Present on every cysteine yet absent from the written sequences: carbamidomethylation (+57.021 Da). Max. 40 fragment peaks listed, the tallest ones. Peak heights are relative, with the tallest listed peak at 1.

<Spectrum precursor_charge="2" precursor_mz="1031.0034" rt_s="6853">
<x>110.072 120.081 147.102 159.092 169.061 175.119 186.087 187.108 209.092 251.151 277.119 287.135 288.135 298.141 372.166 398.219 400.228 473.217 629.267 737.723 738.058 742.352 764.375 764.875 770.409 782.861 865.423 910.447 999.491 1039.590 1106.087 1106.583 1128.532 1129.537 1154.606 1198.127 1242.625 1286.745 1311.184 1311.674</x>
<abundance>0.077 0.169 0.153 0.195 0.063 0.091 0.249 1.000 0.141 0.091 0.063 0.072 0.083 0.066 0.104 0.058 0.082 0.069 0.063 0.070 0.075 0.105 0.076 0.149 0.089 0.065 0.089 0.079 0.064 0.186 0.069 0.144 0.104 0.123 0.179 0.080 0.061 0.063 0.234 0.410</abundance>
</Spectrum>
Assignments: 110.07: imm. H, 120.08: imm. F, 187.11: y2, 287.14: int. TNA, 298.14: y3-H2O, 372.17: b3, 629.27: b5, 742.35: b6, 764.38: b14(2+), 910.45: b8-H2O, 999.49: b9, 1128.53: b10, 1129.54: b10+i
First choice: AYHEQLSVAEITNAAFEPA
How sure: 90%
Modifications: none | Chemical formula: C92H137N23O31 | Monoisotopic mass: 2059.9851 Da | Matched intensity: 39% | Bond coverage: 7 of 18 | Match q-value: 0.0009 | Precursor neutral mass: 2059.992 Da | Residues the ladder does not order: A1-H3, E4-Q5, S7-A9, I11-A14, A15-E17, P18-A19

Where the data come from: The sample was sourced from Chlamydomonas reinhardtii. Sample conditions: strain: 21gr (CC-1690, mt+); genotype: wild type; material: cilia. Digest: trypsin. Fragmentation: HCD; instrument: Q Exactive HF.